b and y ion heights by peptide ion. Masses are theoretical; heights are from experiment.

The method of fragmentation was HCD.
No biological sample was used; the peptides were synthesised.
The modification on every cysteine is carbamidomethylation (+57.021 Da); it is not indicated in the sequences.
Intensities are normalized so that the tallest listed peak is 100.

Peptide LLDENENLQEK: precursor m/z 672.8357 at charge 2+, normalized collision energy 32
147.11 8 y1
227.18 38 b2
276.16 12 y2
342.20 19 b3
404.21 20 y3
437.72 1 y7^2
502.24 1 y8^2
517.30 16 y4
559.75 1 y9^2
585.29 2 b5
616.29 3 y10^2
631.34 22 y5
714.33 1 b6
760.38 15 y6
828.37 2 b7
874.43 28 y7
941.46 1 b8
1003.47 21 y8
1118.50 100 y9
1198.56 1 b10
1231.58 13 y10

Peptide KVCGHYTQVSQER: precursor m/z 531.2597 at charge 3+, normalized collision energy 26
175.12 12 y1
228.17 3 b2
260.13 3 y4^2
291.64 14 b5^2
304.16 3 y2
309.66 3 y5^2
373.18 38 b6^2
423.70 67 b7^2
432.22 20 y3
445.22 2 b4
487.73 67 b8^2
505.75 16 y8^2
519.25 100 y4
537.26 50 b9^2
574.28 9 y9^2
580.78 7 b10^2
582.28 65 b5
602.79 8 y10^2
618.32 87 y5
682.80 69 y11^2
709.33 8 b12^2
732.34 89 y12^2
745.35 16 b6
746.38 68 y6
846.39 13 b7
847.43 53 y7
974.45 4 b8
1010.49 8 y8

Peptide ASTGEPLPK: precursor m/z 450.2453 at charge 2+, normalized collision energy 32
147.11 34 y1
159.08 38 b2
244.17 100 y2
371.21 12 y7^2
454.30 68 y4
583.34 8 y5
640.37 64 y6
741.41 56 y7
828.45 12 y8

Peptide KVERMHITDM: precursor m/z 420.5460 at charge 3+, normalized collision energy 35
150.06 100 y1
228.17 2 b2
257.16 1 b4^2
265.09 34 y2
366.13 2 y3
391.21 96 b6^2
447.75 38 b7^2
498.28 11 b8^2
513.31 3 b4
555.79 40 b9^2
644.35 5 b5
781.41 25 b6

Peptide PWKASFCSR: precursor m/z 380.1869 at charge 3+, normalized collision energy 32
175.12 28 y1
206.62 1 b3^2
211.59 2 y3^2
242.14 1 b4^2
262.15 37 y2
284.14 19 b2
285.13 2 y4^2
285.66 1 b5^2
359.19 1 b6^2
412.23 3 b3
422.18 93 y3
428.21 17 y7^2
483.27 4 b4
521.25 2 y8^2
569.25 28 y4
656.28 40 y5
727.32 100 y6
855.41 14 y7

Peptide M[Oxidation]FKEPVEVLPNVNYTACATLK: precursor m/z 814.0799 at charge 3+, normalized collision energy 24
147.11 6 y1
212.11 15 b3^2
432.28 2 y4
439.21 3 b7^2
488.74 16 b8^2
545.29 12 b9^2
592.31 3 y5
593.81 3 b10^2
650.83 6 b11^2
663.35 8 y6
676.34 100 y12^2
700.37 14 b12^2
732.88 9 y13^2
757.39 3 b13^2
764.40 22 y7
782.41 3 y14^2
838.92 4 b14^2
877.41 5 b7
889.45 6 b15^2
927.46 13 y8
976.48 21 b8
1041.50 23 y9
1089.56 44 b9
1140.57 8 y10
1254.61 3 y11
1351.67 26 y12

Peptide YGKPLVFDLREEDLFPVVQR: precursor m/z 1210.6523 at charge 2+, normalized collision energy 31
175.12 35 y1
598.37 17 y5
658.39 15 b6
750.91 100 y12^2
858.52 89 y7
911.97 10 b15^2
920.49 38 b8
973.55 13 y8
1036.56 22 y17^2
1059.57 9 b18^2
1102.59 14 y9
1189.67 11 b10
1231.63 10 y10
1318.72 9 b11
1500.82 36 y12
1562.78 61 b13
1822.94 12 b15

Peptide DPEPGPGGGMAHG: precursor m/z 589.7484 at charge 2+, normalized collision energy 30
213.09 29 b2
342.13 37 b3
370.66 10 y9^2
419.19 74 y10^2
529.22 6 y6
586.24 5 y7
683.29 18 y8
740.31 19 y9
837.37 100 y10
966.40 5 b11
966.41 5 y11

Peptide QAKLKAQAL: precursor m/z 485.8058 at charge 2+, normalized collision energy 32
132.10 97 y1
200.10 73 b2
203.14 99 y2
320.71 44 b6^2
386.26 35 y7^2
420.26 31 b8^2
441.28 39 b4
530.33 58 y5
640.41 44 b6
643.41 81 y6
771.51 100 y7

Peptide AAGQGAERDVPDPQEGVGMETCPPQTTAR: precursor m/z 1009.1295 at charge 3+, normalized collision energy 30
175.12 10 y1
246.16 6 y2
328.16 4 b4
337.19 3 y6^2
347.20 6 y3
385.71 35 y7^2
448.25 7 y4
465.73 4 y8^2
584.27 4 b12^2
632.80 3 b13^2
673.36 11 y6
724.34 4 y13^2
741.36 4 b8
761.35 7 b15^2
770.42 100 y7
789.86 13 b16^2
839.40 8 b17^2
856.39 11 b9
867.91 9 b18^2
929.92 17 y17^2
930.45 41 y8
955.46 61 b10
1031.49 34 y9
1035.96 7 y19^2
1160.54 24 y10
1167.54 56 b12
1291.58 10 y11
1348.60 40 y12
1349.61 30 y25^2
1392.65 5 b14
1504.69 11 y14
1521.69 6 b15
1633.73 5 y15

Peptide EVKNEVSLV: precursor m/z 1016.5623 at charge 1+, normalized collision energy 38
229.12 31 b2
357.21 22 b3
471.26 100 b4
600.30 43 b5

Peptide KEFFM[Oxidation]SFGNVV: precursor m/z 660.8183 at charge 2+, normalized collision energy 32
118.09 18 y1
217.15 21 y2
258.14 8 b2
350.16 4 b5^2
393.68 3 b6^2
405.21 18 b3
467.21 1 b7^2
495.72 5 b8^2
552.28 16 b4
552.74 6 b9^2
602.28 18 b10^2
699.32 18 b5
769.35 4 y7
786.35 29 b6
933.42 21 b7
990.44 28 b8
1104.48 100 b9
1203.55 8 b10

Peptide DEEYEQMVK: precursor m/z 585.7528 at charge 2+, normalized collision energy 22
147.11 34 y1
245.08 100 b2
246.18 13 y2
317.67 1 y5^2
374.12 51 b3
377.22 13 y3
399.20 2 y6^2
463.72 6 y7^2
505.28 17 y4
528.24 3 y8^2
537.18 10 b4
634.32 44 y5
666.23 6 b5
794.28 4 b6
797.39 86 y6
925.32 8 b7
926.43 97 y7
1024.39 10 b8